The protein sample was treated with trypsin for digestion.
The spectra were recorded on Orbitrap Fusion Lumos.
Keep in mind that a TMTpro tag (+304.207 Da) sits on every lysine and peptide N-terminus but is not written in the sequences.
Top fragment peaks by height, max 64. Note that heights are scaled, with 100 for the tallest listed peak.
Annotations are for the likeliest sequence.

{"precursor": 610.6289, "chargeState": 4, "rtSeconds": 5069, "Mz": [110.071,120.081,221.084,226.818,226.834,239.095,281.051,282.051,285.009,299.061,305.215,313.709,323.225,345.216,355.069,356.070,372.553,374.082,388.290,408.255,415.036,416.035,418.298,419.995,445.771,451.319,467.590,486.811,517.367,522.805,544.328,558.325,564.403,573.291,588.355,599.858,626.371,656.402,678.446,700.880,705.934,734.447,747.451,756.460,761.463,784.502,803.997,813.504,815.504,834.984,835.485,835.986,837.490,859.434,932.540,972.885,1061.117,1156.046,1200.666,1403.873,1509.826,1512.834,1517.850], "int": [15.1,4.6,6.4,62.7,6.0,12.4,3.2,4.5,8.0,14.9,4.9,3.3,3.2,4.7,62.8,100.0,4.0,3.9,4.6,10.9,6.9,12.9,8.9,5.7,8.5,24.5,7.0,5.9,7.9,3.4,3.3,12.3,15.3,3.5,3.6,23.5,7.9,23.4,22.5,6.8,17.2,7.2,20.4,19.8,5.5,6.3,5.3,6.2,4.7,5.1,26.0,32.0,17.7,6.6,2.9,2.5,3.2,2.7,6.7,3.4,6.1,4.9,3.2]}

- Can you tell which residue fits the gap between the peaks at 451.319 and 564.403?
  Measured gap 113.084 versus residue mass 113.084: a match to leucine or isoleucine (L/I).

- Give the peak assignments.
  451.319 y1 +K; 564.403 y2 +L; 678.446 y3 +N; 815.504 y4 +H; 408.255 y4 2+; 734.447 y10 2+; 418.298 b1 +I; 345.216 b3 2+ +RD; 486.811 b6 2+ +IIG; 599.858 b8 2+ +PE; 656.402 b9 2+ +L; 705.934 b10 2+ +V; 756.460 b11 2+ +T; 784.502 b4-H2O; 747.451 b11-H2O 2+; 803.997 b12-H2O 2+; 110.071 immonium H; 305.215 tag ion

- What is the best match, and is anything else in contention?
  1) IRDIIGPELVTLHNLK [almost certain, 99%]

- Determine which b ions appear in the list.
  b1, b3, b6, b8, b9, b10 and b11.